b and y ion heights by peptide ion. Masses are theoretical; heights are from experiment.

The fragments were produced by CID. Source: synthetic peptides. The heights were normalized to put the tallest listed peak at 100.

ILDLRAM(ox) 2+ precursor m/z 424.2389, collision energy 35
Mz=227.175 rel_int=31 ion=b(2);
Mz=237.090 rel_int=2 ion=y(2);
Mz=342.202 rel_int=7 ion=b(3);
Mz=367.697 rel_int=3 ion=y(6)²⁺;
Mz=393.191 rel_int=5 ion=y(3);
Mz=455.286 rel_int=1 ion=b(4);
Mz=506.276 rel_int=9 ion=y(4);
Mz=611.388 rel_int=3 ion=b(5);
Mz=621.302 rel_int=100 ion=y(5);
Mz=682.425 rel_int=2 ion=b(6);
Mz=734.387 rel_int=8 ion=y(6)

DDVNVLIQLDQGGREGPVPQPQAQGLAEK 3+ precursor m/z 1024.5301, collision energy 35
Mz=330.130 rel_int=1 ion=b(3);
Mz=347.193 rel_int=3 ion=y(3);
Mz=444.173 rel_int=3 ion=b(4);
Mz=460.277 rel_int=2 ion=y(4);
Mz=471.256 rel_int=3 ion=y(9)²⁺;
Mz=517.298 rel_int=8 ion=y(5);
Mz=535.285 rel_int=2 ion=y(10)²⁺;
Mz=543.241 rel_int=15 ion=b(5);
Mz=583.812 rel_int=63 ion=y(11)²⁺;
Mz=645.357 rel_int=5 ion=y(6);
Mz=656.325 rel_int=16 ion=b(6);
Mz=681.872 rel_int=7 ion=y(13)²⁺;
Mz=710.383 rel_int=7 ion=y(14)²⁺;
Mz=716.394 rel_int=7 ion=y(7);
Mz=762.394 rel_int=4 ion=b(14)²⁺;
Mz=769.409 rel_int=21 ion=b(7);
Mz=774.904 rel_int=17 ion=y(15)²⁺;
Mz=826.916 rel_int=6 ion=b(15)²⁺;
Mz=844.452 rel_int=4 ion=y(8);
Mz=852.955 rel_int=19 ion=y(16)²⁺;
Mz=855.426 rel_int=16 ion=b(16)²⁺;
Mz=881.466 rel_int=17 ion=y(17)²⁺;
Mz=897.468 rel_int=15 ion=b(8);
Mz=903.953 rel_int=13 ion=b(17)²⁺;
Mz=909.977 rel_int=32 ion=y(18)²⁺;
Mz=941.505 rel_int=76 ion=y(9);
Mz=953.487 rel_int=78 ion=b(18)²⁺;
Mz=974.006 rel_int=28 ion=y(19)²⁺;
Mz=1002.013 rel_int=8 ion=b(19)²⁺;
Mz=1010.552 rel_int=18 ion=b(9);
Mz=1066.043 rel_int=9 ion=b(20)²⁺;
Mz=1069.564 rel_int=3 ion=y(10);
Mz=1088.061 rel_int=49 ion=y(21)²⁺;
Mz=1114.569 rel_int=3 ion=b(21)²⁺;
Mz=1125.579 rel_int=7 ion=b(10);
Mz=1152.091 rel_int=82 ion=y(22)²⁺;
Mz=1166.616 rel_int=100 ion=y(11);
Mz=1178.598 rel_int=6 ion=b(22)²⁺;
Mz=1208.633 rel_int=72 ion=y(23)²⁺;
Mz=1253.637 rel_int=5 ion=b(11);
Mz=1265.685 rel_int=99 ion=y(12);
Mz=1278.146 rel_int=11 ion=b(24)²⁺;
Mz=1306.657 rel_int=3 ion=b(25)²⁺;
Mz=1310.659 rel_int=5 ion=b(12);
Mz=1314.709 rel_int=19 ion=y(25)²⁺;
Mz=1362.738 rel_int=14 ion=y(13);
Mz=1367.680 rel_int=8 ion=b(13);
Mz=1371.730 rel_int=17 ion=y(26)²⁺;
Mz=1398.717 rel_int=7 ion=b(27)²⁺;
Mz=1419.759 rel_int=3 ion=y(14);
Mz=1421.265 rel_int=5 ion=y(27)²⁺;
Mz=1463.239 rel_int=14 ion=b(28)²⁺;
Mz=1523.781 rel_int=11 ion=b(14);
Mz=1548.802 rel_int=2 ion=y(15);
Mz=1652.824 rel_int=11 ion=b(15);
Mz=1709.845 rel_int=6 ion=b(16);
Mz=1905.966 rel_int=15 ion=b(18)

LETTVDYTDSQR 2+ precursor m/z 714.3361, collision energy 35
Mz=243.134 rel_int=6 ion=b(2);
Mz=303.178 rel_int=1 ion=y(2);
Mz=344.182 rel_int=5 ion=b(3);
Mz=390.210 rel_int=9 ion=y(3);
Mz=445.229 rel_int=3 ion=b(4);
Mz=492.225 rel_int=1 ion=y(8)²⁺;
Mz=505.237 rel_int=13 ion=y(4);
Mz=544.298 rel_int=20 ion=b(5);
Mz=593.273 rel_int=23 ion=y(10)²⁺;
Mz=606.284 rel_int=22 ion=y(5);
Mz=657.794 rel_int=3 ion=y(11)²⁺;
Mz=659.325 rel_int=11 ion=b(6);
Mz=769.348 rel_int=24 ion=y(6);
Mz=822.388 rel_int=4 ion=b(7);
Mz=884.374 rel_int=100 ion=y(7);
Mz=923.436 rel_int=3 ion=b(8);
Mz=983.443 rel_int=22 ion=y(8);
Mz=1038.463 rel_int=6 ion=b(9);
Mz=1084.491 rel_int=14 ion=y(9);
Mz=1185.538 rel_int=24 ion=y(10);
Mz=1253.553 rel_int=2 ion=b(11)

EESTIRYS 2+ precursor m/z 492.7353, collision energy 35
Mz=259.092 rel_int=6 ion=b(2);
Mz=269.113 rel_int=20 ion=y(2);
Mz=269.653 rel_int=2 ion=y(4)²⁺;
Mz=346.124 rel_int=2 ion=b(3);
Mz=363.693 rel_int=6 ion=y(6)²⁺;
Mz=425.214 rel_int=100 ion=y(3);
Mz=428.214 rel_int=1 ion=y(7)²⁺;
Mz=440.214 rel_int=8 ion=b(7)²⁺;
Mz=447.172 rel_int=3 ion=b(4);
Mz=538.298 rel_int=32 ion=y(4);
Mz=560.256 rel_int=2 ion=b(5);
Mz=639.346 rel_int=8 ion=y(5);
Mz=716.357 rel_int=5 ion=b(6);
Mz=726.378 rel_int=19 ion=y(6)